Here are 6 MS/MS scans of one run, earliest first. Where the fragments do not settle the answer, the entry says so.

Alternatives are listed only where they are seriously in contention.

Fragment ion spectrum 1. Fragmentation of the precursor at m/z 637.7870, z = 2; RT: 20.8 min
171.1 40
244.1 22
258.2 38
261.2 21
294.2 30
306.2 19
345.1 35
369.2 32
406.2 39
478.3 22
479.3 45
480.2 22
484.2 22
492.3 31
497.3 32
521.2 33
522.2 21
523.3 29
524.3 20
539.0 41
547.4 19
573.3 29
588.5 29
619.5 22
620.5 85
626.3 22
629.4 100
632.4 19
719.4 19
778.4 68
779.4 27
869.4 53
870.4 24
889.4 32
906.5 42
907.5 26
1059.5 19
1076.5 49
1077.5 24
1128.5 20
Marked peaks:
y3 +MQK 406.2
y4 +D 521.2
y6 +EQ 778.4
y7 +Q 906.5
b3 +[Gln->pyro-Glu]-QEK 369.2
b4 +Q 497.3
b5 +E 626.3
b7 +QD 869.4
b9 +MQ 1128.5
y2-NH3 258.2
y5-NH3 632.4
y9-H2O^2 573.3
b4-H2O 479.3
y6+i 779.4
b7+i 870.4
y7+i 907.5
Possible peptides:
1. [Gln->pyro-Glu]-QEKQEQDMQK (near certain)

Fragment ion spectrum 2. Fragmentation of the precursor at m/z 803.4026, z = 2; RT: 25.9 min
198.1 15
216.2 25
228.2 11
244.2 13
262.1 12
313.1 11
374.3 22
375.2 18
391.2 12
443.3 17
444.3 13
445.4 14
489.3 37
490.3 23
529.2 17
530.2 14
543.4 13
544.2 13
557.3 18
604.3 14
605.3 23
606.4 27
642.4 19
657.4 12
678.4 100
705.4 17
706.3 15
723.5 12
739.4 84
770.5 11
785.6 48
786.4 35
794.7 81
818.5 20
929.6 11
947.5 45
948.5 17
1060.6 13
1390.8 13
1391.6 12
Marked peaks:
y2 +DK 262.1
y3 +E 391.2
y5 +SK 606.4
y6 +V 705.4
y7 +I 818.5
y8 +E 947.5
y9 +I 1060.6
y12 +SEN 1390.8
y13^2 +S 739.4
b2 +QS 216.2
y2-H2O 244.2
y3-NH3 374.3
y8-H2O 929.6
b2-H2O 198.1
b5-NH3 529.2
b6-NH3 642.4
b7-H2O 770.5
parent-H2O^2 794.7
y8+i 948.5
y12+i 1391.6
Possible peptides:
1. QSSENIEIVSKEDK (near certain)

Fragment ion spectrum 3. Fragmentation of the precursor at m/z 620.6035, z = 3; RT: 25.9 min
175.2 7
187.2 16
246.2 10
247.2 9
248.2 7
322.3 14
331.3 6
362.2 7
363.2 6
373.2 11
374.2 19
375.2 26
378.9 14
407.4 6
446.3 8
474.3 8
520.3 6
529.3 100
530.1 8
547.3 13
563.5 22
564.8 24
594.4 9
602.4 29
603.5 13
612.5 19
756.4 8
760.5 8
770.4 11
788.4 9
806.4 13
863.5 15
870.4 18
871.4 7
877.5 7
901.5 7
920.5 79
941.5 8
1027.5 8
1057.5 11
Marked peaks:
y3^2 +AMK 175.2
y6^2 +PM[Oxidation]Y 378.9
y7^2 +G 407.4
y8 +G 870.4
y9 +A 941.5
b5 602.4
b7 +GE 788.4
y3-H2O 331.3
y15-H2O^2 806.4
b7-H2O 770.4
b8-H2O 901.5
a7 760.5
b5+i 603.5
y8+i 871.4
Possible peptides:
1. ETNKEGEMAGGPM[Oxidation]YAMK (toss-up)
2. ETNKEGEMAGGPMYAM[Oxidation]K (long shot)
Positional isomers that this scan does not fully resolve.

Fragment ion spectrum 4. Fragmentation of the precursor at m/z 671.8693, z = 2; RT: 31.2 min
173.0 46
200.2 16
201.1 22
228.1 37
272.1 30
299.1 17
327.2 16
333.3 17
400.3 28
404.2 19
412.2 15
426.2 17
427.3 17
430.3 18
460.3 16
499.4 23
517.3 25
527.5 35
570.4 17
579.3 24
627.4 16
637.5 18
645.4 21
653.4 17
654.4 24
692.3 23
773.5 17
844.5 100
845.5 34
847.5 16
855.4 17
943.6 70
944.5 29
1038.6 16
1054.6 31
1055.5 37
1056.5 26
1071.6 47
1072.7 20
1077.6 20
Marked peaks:
y3 +DAK 333.3
y4 +A 404.2
y5 +I 517.3
y6 +Q 645.4
y7 +Q 773.5
y8 +A 844.5
y9 +V 943.6
y10 +Q 1071.6
b2 +TA 173.0
b3 +V 272.1
b4 +Q 400.3
b5 +V 499.4
b6 +A 570.4
y2-H2O 200.2
y2-NH3 201.1
y6-H2O 627.4
y10-NH3 1054.6
y10-H2O^2 527.5
y8+i 845.5
y9+i 944.5
y10+i 1072.7
Possible peptides:
1. TAVQVAQQIADAK (near certain)

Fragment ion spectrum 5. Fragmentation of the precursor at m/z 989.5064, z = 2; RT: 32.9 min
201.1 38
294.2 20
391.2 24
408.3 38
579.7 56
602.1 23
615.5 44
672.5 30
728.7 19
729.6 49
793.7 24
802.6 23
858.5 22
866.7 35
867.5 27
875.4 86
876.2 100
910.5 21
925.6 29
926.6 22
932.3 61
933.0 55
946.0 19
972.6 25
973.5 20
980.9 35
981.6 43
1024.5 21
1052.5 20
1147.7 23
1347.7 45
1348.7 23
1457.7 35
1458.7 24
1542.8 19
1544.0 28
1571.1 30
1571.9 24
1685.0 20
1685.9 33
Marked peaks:
y2 +FK 294.2
y3 +N 408.3
y16^2 875.4
y17^2 +I 932.3
b8 866.7
b10 +SV 1052.5
b14 1457.7
b14^2 729.6
b15 +L 1571.1
b16 +N 1685.0
y3-NH3 391.2
a2 201.1
a9 925.6
a15 1542.8
parent-H2O^2 980.9
b14+i 1458.7
b15+i 1571.9
Possible peptides:
1. DIPEASRPSVYNGALNFK (very likely)

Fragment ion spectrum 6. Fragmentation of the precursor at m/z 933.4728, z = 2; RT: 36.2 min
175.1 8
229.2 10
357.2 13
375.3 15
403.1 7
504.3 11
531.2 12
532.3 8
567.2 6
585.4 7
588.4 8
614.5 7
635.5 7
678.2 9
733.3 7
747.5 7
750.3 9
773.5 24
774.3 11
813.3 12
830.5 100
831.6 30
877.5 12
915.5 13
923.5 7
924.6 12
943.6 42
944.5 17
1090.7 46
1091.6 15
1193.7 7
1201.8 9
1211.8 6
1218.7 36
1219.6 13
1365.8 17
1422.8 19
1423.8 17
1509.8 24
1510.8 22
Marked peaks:
y1 +R 175.1
y3 +SI 375.3
y4 +E 504.3
y7 +PTA 773.5
y8 +G 830.5
y9 +I 943.6
y10 +F 1090.7
y11 +Q 1218.7
y12 +F 1365.8
y13 +G 1422.8
y14 +S 1509.8
b2 +VE 229.2
b3 +Q 357.2
b8 923.5
parent-H2O^2 924.6
y7+i 774.3
y8+i 831.6
y9+i 944.5
y10+i 1091.6
y11+i 1219.6
y13+i 1423.8
y14+i 1510.8
Possible peptides:
1. VEQSGFQFIGPTAESIR (near certain)

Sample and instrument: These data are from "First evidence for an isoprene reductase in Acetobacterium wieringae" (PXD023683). Recorded for this sample: organism: enrichment culture (Acetobacterium wieringae and Comamonas sp.); material: cells; medium: H2/bicarbonate minimal medium; treatment: no isoprene; time: 10 days. Peptides were produced with trypsin as the protease. The spectra come from Orbitrap Fusion Lumos, and fragmentation was by HCD. Fragments were measured at unit resolution, so match them within 0.5 m/z.